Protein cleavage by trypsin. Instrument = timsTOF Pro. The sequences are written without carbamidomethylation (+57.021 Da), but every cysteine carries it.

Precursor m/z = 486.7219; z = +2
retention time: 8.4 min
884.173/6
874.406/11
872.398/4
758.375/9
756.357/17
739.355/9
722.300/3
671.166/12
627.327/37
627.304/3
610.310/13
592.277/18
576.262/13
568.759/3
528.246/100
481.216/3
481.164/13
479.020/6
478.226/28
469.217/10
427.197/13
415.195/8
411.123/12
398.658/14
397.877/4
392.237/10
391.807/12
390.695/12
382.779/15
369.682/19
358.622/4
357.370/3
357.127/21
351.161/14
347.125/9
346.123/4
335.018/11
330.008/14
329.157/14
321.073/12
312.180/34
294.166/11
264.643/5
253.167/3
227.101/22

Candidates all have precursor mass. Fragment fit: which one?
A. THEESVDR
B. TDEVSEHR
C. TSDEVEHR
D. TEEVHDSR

The answer is B.

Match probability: 0.99
Interpreted peaks:
- y4, 528.246
- y5, 627.327
- y2, 312.180
- y6-H2O++, 369.682
- y6, 756.357
- y7-H2O++, 427.197
- y2-H2O, 294.166
- b3, 346.123